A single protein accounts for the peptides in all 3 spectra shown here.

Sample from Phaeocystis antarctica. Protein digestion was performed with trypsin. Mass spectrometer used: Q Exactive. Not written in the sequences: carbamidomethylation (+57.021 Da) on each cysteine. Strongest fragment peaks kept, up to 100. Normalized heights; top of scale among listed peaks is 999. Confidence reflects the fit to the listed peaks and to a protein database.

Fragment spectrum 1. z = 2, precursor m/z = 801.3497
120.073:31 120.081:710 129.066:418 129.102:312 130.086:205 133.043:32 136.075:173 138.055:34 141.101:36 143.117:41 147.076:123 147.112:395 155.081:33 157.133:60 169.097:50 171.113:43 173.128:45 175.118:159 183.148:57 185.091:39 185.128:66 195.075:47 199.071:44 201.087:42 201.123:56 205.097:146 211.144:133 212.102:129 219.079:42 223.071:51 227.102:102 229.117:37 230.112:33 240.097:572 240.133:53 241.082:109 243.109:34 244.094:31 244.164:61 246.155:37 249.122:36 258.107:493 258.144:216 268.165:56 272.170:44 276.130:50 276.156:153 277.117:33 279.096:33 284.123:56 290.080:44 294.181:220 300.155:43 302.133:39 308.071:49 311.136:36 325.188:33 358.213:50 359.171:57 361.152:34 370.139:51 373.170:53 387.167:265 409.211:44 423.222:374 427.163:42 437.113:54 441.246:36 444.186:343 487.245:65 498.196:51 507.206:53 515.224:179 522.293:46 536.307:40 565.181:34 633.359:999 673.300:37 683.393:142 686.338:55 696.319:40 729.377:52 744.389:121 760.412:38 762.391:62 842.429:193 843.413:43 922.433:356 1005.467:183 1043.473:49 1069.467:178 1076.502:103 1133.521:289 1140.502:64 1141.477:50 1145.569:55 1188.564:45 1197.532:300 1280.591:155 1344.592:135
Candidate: EQFGAM[Oxidation]CEPLFEK - 99%
Fragment assignments: 120.081 [imm(F)], 129.066 [internal GA], 129.102 [y1-18], 130.086 [y1-17], 133.043 [imm(C(cam))], 147.112 [y1], 183.148 [internal PL-28], 205.097 [internal FG], 211.144 [internal PL], 219.079 [internal AM[Oxidation]], 227.102 [internal EP], 230.112 [a2], 240.097 [b2-18], 241.082 [b2-17], 249.122 [internal FE-28], 258.107 [b2], 258.144 [y2-18], 276.156 [y2], 277.117 [internal FE], 290.080 [internal CE], 308.071 [internal M[Oxidation]C], 358.213 [internal PLF], 387.167 [b3-18], 423.222 [y3], 437.113 [internal M[Oxidation]CE], 444.186 [b4-18], 515.224 [b5-18], 536.307 [y4], 633.359 [y5], 744.389 [y6-18], 922.433 [y7], 1005.467 [y8-64], 1069.467 [y8], 1076.502 [y9-64], 1133.521 [y10-64], 1140.502 [y9], 1197.532 [y10], 1280.591 [y11-64], 1344.592 [y11]

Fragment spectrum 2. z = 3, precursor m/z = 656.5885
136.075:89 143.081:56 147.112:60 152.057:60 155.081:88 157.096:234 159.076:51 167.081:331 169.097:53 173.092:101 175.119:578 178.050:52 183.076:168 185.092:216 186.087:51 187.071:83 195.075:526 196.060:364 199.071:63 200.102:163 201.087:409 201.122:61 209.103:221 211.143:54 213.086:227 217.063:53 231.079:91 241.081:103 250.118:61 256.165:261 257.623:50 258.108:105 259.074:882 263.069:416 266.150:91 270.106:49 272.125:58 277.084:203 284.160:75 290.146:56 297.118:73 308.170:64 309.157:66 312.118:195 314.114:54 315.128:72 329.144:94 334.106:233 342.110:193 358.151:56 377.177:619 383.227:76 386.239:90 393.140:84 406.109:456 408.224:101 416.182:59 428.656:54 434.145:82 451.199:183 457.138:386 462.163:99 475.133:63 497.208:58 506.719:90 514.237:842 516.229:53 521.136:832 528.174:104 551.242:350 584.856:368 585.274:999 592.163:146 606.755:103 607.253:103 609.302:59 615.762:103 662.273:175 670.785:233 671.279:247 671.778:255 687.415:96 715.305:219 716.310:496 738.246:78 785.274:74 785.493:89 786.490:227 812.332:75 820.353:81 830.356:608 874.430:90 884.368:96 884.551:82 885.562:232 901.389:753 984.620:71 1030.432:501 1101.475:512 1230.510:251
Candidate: EM[Oxidation]M[Oxidation]DAQEAEANMAHSDR - 99%
Fragment assignments: 159.076 [internal DA-28], 173.092 [internal EA-28], 175.119 [y1], 183.076 [internal EA-18], 186.087 [internal AN], 187.071 [internal DA], 200.102 [internal AQ], 201.087 [internal EA], 209.103 [internal AH], 213.086 [b2-64], 257.623 [y4^2], 258.108 [internal QE], 259.074 [b2-18], 263.069 [internal M[Oxidation]D], 272.125 [internal AEA], 277.084 [b2], 290.146 [y2], 315.128 [internal DAQ], 329.144 [internal AQE], 334.106 [internal M[Oxidation]DA], 377.177 [y3], 406.109 [b3-18], 451.199 [y8^2], 462.163 [internal M[Oxidation]DAQ], 497.208 [y4-17], 506.719 [y9-18^2], 514.237 [y4], 521.136 [b4-18], 551.242 [y10^2], 585.274 [y5], 592.163 [b5-18], 606.755 [y11-18^2], 607.253 [y11-17^2], 615.762 [y11^2], 670.785 [y12-18^2], 671.279 [y12-17^2], 671.778 [y12-17^2 M+1], 715.305 [y13^2], 716.310 [y6], 738.246 [b6], 812.332 [y7-18], 830.356 [y7], 884.368 [y8-17], 901.389 [y8], 1030.432 [y9], 1101.475 [y10], 1230.510 [y11]

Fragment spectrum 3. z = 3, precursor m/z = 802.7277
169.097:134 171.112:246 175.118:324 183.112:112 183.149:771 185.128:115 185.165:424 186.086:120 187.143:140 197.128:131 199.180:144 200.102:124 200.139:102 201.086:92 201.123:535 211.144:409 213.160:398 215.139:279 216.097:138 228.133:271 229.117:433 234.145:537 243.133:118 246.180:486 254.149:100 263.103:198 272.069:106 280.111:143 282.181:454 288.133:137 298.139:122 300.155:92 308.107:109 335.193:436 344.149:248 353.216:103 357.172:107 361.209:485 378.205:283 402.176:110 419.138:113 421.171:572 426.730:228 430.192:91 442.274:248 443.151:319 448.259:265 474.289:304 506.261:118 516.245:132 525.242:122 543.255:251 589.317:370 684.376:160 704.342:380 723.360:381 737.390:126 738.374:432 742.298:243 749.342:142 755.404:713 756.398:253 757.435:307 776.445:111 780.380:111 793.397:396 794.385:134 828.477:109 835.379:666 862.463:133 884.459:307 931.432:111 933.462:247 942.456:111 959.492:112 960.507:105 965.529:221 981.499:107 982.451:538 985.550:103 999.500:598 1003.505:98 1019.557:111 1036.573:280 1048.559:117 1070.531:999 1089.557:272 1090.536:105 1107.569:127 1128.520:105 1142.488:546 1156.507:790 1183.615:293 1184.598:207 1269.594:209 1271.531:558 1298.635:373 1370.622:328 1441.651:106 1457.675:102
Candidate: VLSANAQAPIAVECFMDDIDVK - 99%
Fragment assignments: 185.165 [a2], 213.160 [b2], 246.180 [y2], 282.181 [b3-18], 300.155 [internal AVE], 353.216 [b4-18], 361.209 [y3], 474.289 [y4], 589.317 [y5], 684.376 [b7], 704.342 [y6], 737.390 [b8-18], 738.374 [b8-17], 755.404 [b8], 835.379 [y7], 965.529 [b10], 982.451 [y8], 1019.557 [b11-17], 1036.573 [b11], 1142.488 [y9], 1271.531 [y10], 1370.622 [y11], 1441.651 [y12]

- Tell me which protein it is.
  Heat shock protein 70 (PANT1444_LOCUS20574, A0A7S0NFU7).

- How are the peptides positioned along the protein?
  VLSANAQAPIAVECFMDDIDVK (273-294), EQFGAMCEPLFEK (300-312), EMMDAQEAEANMAHSDR (616-632).

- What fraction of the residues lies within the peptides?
  Residues covered: 52; residues in the protein: 858; coverage: 6%.